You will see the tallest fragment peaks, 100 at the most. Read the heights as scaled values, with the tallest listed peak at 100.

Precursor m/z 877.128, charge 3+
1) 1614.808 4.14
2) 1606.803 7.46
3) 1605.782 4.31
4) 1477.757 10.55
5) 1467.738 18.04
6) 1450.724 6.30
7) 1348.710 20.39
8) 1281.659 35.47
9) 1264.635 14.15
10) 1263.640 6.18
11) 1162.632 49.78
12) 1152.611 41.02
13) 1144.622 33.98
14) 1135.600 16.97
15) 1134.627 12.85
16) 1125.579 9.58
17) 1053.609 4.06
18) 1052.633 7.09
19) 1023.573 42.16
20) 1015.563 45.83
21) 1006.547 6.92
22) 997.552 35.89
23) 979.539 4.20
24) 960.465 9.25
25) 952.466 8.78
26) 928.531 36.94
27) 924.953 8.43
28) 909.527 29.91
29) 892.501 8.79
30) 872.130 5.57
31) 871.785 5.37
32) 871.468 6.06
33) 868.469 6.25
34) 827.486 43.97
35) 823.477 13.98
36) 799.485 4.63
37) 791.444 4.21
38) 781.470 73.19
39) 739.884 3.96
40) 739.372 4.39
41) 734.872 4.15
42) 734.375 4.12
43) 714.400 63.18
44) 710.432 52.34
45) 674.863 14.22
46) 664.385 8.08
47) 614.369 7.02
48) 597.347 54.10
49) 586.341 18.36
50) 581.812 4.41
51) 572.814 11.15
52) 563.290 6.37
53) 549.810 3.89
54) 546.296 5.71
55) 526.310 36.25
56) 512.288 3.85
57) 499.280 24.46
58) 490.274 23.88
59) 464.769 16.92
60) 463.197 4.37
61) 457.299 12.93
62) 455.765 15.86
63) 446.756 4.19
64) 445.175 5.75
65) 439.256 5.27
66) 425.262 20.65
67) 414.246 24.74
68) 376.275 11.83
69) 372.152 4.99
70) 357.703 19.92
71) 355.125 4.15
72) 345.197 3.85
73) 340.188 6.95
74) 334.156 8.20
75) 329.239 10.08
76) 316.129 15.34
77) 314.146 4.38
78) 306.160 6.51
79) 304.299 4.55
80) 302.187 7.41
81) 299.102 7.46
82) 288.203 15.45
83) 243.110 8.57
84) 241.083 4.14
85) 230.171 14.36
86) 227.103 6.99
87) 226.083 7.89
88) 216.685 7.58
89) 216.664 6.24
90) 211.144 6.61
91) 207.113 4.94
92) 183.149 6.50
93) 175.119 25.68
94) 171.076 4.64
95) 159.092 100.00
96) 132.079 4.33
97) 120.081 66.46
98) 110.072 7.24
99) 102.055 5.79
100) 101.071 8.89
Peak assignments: 101.071 [imm(Q)] | 102.055 [imm(E)] | 110.072 [imm(H)] | 120.081 [imm(F)] | 159.092 [imm(W)] | 175.119 [y1] | 230.171 [whole tag] | 243.110 [int NQ] | 288.203 [y2] | 306.160 [int FW-CO] | 314.146 [int NQA] | 316.129 [int WE] | 329.239 [b1] | 334.156 [int FW] | 372.152 [int ENQ] | 425.262 [y3] | 445.175 [int WEE] | 446.756 [y8-NH3 2+] | 457.299 [b2] | 463.197 [int FWE] | 512.288 [y9 2+] | 526.310 [y4] | 586.341 [b3] | 597.347 [y5] | 710.432 [y6] | 714.400 [b4] | 734.375 [y12 2+] | 734.872 [y12 2+ M+1] | 781.470 [y7] | 799.485 [a5] | 827.486 [b5] | 892.501 [y8-NH3] | 909.527 [y8] | 928.531 [b6] | 997.552 [b7-H2O] | 1006.547 [y9-NH3] | 1015.563 [b7] | 1023.573 [y9] | 1144.622 [b8-H2O] | 1152.611 [y10] | 1162.632 [b8] | 1263.640 [y11-H2O] | 1264.635 [y11-NH3] | 1281.659 [y11] | 1348.710 [b9] | 1450.724 [y12-NH3] | 1467.738 [y12] | 1477.757 [b10] | 1606.803 [b11] | 1614.808 [y13]
Top candidate: [+229.1629]-VQEQLTSFWEENQALATHIR
Probability correct: 0.99
Formula: C114[13C]4H182N31[15N]O36
Monoisotopic mass: 2628.3499 Da
Cleavages seen: 19 of 19
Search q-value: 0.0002
Taxon: Rattus norvegicus
Stretches of unproven order: none

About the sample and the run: The sample under study is from Rattus norvegicus. The sample: material: adenohypophysis; multiplexed conditions: negative control and GnRH (gonadorelin) treated. Protease: trypsin. MS/MS on Q Exactive HF, fragmentation by HCD.